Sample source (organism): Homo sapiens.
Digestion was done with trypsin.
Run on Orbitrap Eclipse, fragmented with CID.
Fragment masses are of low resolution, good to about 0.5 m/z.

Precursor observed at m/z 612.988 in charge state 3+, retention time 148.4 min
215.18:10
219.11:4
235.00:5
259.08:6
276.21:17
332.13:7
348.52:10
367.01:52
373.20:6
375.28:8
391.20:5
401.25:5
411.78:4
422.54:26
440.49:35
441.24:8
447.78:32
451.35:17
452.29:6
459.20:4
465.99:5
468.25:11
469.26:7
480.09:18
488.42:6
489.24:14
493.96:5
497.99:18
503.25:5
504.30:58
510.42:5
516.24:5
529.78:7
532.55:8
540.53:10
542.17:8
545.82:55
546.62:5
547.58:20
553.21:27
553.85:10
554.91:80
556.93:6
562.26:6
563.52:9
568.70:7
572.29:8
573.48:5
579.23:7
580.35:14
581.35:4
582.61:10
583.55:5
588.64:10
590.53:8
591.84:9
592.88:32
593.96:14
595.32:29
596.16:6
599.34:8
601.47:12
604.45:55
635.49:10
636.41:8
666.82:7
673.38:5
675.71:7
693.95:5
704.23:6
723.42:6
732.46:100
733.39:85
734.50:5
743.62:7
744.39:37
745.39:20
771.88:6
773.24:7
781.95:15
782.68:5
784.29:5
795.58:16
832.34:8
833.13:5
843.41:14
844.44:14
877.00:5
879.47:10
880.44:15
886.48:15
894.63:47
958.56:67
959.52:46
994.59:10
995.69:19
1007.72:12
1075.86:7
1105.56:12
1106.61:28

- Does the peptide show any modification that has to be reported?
  Yes, the peptide carries a TMTpro tag on the N-terminus and oxidation on M8.

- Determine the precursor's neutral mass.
  1835.942 Da, where the mass equals 3 times (m/z − 1.00728).

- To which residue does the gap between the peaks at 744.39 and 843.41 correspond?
  A difference of 99.02 is observed; it matches valine (V), residue mass 99.07.

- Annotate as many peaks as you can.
  y2 +TR at 276.21 | y3 +V at 375.28 | y4 +I at 488.42 | y5 +M[Oxidation] at 635.49 | y6 +P at 732.46 | y6²⁺ at 367.01 | y7 +F at 879.47 | y7²⁺ at 440.49 | y8 +D at 994.59 | y8²⁺ at 497.99 | y9²⁺ +V at 547.58 | b1 +[TMTpro]-Y at 468.25 | b3 +FE at 744.39 | b4 +V at 843.41 | b5 +D at 958.56 | b6 +F at 1105.56 | b6²⁺ at 553.21 | b11²⁺ at 832.34 | b7-H2O²⁺ at 592.88 | b3+i at 745.39 | b5+i at 959.52

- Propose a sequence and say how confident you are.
  [TMTpro]-YFEVDFPM[Oxidation]IVTR, 0.99

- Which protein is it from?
  Leucine carboxyl methyltransferase 1 (LCMT1, Q9UIC8), residues 118 to 129.

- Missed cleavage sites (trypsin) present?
  None present.